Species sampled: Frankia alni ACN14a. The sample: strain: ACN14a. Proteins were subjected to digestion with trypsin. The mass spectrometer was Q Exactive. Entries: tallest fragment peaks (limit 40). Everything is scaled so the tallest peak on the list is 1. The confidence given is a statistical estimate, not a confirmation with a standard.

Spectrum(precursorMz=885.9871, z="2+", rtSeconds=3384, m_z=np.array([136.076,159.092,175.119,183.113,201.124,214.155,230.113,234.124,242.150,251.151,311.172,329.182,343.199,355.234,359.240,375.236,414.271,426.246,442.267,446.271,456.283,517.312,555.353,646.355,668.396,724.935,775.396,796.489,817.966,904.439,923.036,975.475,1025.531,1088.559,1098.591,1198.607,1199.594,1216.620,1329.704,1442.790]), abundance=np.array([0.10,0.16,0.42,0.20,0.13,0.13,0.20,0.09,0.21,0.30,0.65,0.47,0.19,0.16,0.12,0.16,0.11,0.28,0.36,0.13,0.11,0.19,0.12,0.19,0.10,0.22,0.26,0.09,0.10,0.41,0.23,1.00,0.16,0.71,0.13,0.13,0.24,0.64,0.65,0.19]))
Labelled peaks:
  175.119 y1
  375.236 y3
  446.271 y4
  517.312 y5
  646.355 y6
  775.396 y7
  904.439 y8
  975.475 y9
  1088.559 y10
  1216.620 y11
  1329.704 y12
  1442.790 y13
  201.124 b2
  329.182 b3
  442.267 b4
  555.353 b5
  796.489 b7
  1198.607 y11-H2O
  1199.594 y11-NH3
  183.113 b2-H2O
  311.172 b3-H2O
  414.271 a4
  214.155 QI-CO internal
  230.113 TQ internal
  242.150 QI internal
  343.199 TQI internal
  355.234 QIL internal
  456.283 TQIL internal
Top candidate: VTQILQLAEEEAATVR
Reliability: near certain, 99%
Mods: none
Calculated mass: 1769.9523 Da
Precursor error: +4.1 ppm
Matched intensity: 81%
Cleavages seen: 13 of 15
From protein: Cellulose-binding protein (FRAAL5914, Q0RDD0)
Measured neutral mass: 1769.960 Da
Residues whose order the peaks leave open: V1-T2, T14-V15